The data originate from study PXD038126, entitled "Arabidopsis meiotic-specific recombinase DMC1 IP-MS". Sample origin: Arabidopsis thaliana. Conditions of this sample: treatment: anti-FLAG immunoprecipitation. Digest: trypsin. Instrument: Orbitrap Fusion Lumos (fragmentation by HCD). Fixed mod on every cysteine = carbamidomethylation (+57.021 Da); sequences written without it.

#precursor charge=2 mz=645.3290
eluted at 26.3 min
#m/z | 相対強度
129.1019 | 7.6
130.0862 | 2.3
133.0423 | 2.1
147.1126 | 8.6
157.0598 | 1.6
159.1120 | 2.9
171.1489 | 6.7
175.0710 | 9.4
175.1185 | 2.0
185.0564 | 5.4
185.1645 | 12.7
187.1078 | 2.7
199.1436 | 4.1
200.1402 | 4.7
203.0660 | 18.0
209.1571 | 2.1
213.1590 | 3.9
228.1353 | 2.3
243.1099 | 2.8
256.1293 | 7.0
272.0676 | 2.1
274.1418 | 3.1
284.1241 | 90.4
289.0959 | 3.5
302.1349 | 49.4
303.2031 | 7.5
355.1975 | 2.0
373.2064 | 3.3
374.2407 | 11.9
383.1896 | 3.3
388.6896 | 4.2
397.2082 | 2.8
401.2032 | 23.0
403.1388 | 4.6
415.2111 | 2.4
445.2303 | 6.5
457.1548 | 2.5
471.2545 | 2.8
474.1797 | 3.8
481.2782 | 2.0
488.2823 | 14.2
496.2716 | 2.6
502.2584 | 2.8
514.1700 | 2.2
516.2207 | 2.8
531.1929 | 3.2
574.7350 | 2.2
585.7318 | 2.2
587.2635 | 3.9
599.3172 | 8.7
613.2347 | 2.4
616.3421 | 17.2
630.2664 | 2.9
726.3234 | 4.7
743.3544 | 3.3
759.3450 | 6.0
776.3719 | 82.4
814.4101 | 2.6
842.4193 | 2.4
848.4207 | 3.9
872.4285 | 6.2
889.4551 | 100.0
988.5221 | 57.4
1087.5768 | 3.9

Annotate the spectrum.
129.1019 (y1-H2O) | 130.0862 (y1-NH3) | 133.0423 (immonium C(cam)) | 147.1126 (y1) | 159.1120 (int. SV-CO) | 171.1489 (int. VV-CO) | 175.0710 (a2) | 185.0564 (b2-H2O) | 185.1645 (int. VL-CO) | 187.1078 (int. SV) | 199.1436 (int. VV) | 203.0660 (b2) | 213.1590 (int. VL) | 228.1353 (int. AGV) | 243.1099 (int. QN) | 274.1418 (a3) | 284.1241 (b3-H2O) | 289.0959 (int. CQ) | 302.1349 (b3) | 303.2031 (y3) | 373.2064 (a4) | 374.2407 (y4) | 383.1896 (b4-H2O) | 388.6896 (y7²⁺) | 401.2032 (b4) | 403.1388 (int. CQN) | 445.2303 (y8²⁺) | 471.2545 (y5-NH3) | 474.1797 (int. CQNA) | 488.2823 (y5) | 496.2716 (b5-H2O) | 516.2207 (int. LCQN) | 599.3172 (y6-NH3) | 616.3421 (y6) | 759.3450 (y7-NH3) | 776.3719 (y7) | 872.4285 (y8-NH3) | 889.4551 (y8) | 988.5221 (y9)

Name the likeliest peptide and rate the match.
{"DSVVLCQNAGVK": "99%"}

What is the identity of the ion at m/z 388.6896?
That peak, m/z 388.6896, is y7²⁺: the last 7 residues (CQNAGVK), charge 2+.

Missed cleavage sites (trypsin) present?
There are none.

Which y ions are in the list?
y1, y3, y4, y5, y6, y7, y8 and y9.